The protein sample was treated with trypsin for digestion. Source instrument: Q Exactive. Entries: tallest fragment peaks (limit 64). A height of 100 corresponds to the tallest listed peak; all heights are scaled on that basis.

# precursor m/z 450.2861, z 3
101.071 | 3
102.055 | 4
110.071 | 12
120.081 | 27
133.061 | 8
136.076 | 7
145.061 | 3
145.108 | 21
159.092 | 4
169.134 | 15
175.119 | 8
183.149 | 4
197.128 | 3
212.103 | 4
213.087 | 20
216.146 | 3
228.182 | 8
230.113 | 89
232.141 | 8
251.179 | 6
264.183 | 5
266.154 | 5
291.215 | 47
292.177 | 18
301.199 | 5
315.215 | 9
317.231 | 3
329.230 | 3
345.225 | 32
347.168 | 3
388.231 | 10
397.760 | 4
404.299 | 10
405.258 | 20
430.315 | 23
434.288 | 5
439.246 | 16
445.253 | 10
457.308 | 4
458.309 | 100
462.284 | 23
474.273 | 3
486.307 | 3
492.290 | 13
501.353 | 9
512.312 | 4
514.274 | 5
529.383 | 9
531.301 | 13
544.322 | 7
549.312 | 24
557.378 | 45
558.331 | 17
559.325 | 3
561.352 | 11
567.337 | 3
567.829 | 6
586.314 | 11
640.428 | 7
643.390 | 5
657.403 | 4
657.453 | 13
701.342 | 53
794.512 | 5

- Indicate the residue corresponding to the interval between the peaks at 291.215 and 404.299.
  Subtraction gives 113.084, which matches the residue mass of leucine or isoleucine (L/I) (113.084).

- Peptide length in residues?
  Its length is 10 residues.

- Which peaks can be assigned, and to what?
  291.22 = y1 +K(itraq4), 404.30 = y2 +L, 501.35 = y3 +P, 251.18 = y3²⁺, 216.15 = b1 +(itraq4)-A, 315.22 = b2 +V, 462.28 = b3 +F, 561.35 = b4 +V, 657.40 = y5-H2O, 434.29 = a3, 120.08 = imm. F, 145.11 = intact tag

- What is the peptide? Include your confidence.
    (itraq4)-AVFVLSSPLK(itraq4) 0.99

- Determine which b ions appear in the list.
  b1, b2, b3 and b4.

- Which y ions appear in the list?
  y1, y2 and y3.

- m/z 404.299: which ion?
  The signal at m/z 404.299 is annotated y2: the last 2 residues (LK), charge 1+.

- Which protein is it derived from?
  Sec1 family domain-containing protein 2 (Scfd2, Q8BTY8), residues 73 to 82.